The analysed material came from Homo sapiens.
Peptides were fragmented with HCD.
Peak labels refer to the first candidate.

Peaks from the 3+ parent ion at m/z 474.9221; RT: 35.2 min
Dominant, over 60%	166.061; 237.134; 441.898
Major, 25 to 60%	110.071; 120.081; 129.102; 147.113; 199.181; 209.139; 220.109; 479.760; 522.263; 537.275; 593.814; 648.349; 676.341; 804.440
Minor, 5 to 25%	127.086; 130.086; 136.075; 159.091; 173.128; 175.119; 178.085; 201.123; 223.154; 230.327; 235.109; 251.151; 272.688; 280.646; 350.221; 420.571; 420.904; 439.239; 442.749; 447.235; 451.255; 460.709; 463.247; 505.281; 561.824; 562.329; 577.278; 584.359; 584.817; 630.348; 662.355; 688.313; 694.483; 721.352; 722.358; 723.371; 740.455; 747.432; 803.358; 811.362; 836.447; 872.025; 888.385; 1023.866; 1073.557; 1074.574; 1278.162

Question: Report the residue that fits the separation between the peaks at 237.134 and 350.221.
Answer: Here the gap is 113.087, a match for leucine or isoleucine (L/I) with its residue mass of 113.084.

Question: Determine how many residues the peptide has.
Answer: Peptide length = 13 residues.

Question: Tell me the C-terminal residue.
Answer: K, lysine.

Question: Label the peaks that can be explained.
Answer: 237.134: b2; 441.898: y12+++; 110.071: Imm-H; 648.349: y5; 479.760: y9++; 209.139: a2; 676.341: b7; 593.814: y11++; 537.275: y10++; 129.102: y1-H2O; 147.113: y1; 804.440: y7; 522.263: b5; 251.151: int HL; 451.255: y8++; 223.154: int HL-CO; 662.355: y12++; 201.123: int VT; 350.221: b3; 130.086: y1-NH3; 747.432: y6; 1073.557: y10; 447.235: b4-H2O; 173.128: int VT-CO; 630.348: y5-H2O; 584.817: y11-H2O++

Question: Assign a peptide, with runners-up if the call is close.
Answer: VHLDGPGVTRPM(+15.99)K (confident)